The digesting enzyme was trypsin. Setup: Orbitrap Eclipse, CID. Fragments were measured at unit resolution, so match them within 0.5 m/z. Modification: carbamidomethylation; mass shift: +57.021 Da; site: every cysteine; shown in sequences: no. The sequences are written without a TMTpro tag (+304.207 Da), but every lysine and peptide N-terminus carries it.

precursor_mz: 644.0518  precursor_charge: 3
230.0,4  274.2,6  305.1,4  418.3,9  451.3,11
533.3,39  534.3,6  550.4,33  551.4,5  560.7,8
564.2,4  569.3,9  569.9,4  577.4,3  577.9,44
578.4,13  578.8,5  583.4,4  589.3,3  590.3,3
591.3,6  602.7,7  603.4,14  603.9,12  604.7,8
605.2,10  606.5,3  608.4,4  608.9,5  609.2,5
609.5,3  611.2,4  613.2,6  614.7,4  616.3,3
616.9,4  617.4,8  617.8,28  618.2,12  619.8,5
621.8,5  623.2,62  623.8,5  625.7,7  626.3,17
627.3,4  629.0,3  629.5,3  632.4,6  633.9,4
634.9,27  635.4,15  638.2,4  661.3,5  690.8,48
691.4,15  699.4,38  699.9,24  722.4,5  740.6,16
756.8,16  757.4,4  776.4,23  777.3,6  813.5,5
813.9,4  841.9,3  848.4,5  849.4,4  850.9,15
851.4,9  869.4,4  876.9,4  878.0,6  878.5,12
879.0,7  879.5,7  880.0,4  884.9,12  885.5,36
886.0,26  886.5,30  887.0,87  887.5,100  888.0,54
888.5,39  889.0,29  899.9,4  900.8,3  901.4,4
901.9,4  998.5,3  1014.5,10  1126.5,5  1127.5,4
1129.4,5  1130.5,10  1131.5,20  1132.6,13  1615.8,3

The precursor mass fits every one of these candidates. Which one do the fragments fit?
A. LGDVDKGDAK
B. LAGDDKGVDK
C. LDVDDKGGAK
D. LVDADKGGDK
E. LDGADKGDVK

Answer: E
b and y ions matched in the spectrum: 8 for A, 10 for B, 7 for C, 8 for D and 15 for E.

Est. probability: 0.99
Labelled peaks: 690.8 [b8^2+] | 577.9 [y5^2+] | 533.3 [b2] | 699.4 [y8^2+] | 550.4 [y2] | 776.4 [b5] | 626.3 [y6-18^2+] | 740.6 [b9^2+] | 756.8 [y9^2+] | 635.4 [y6^2+] | 451.3 [y1] | 605.2 [b6^2+] | 418.3 [b1] | 569.3 [y5-17^2+ or y5-18^2+] | 777.3 [b5 isotope] | 534.3 [b2 isotope] | 551.4 [y2 isotope] | 661.3 [b4] | 722.4 [y4] | 590.3 [b3]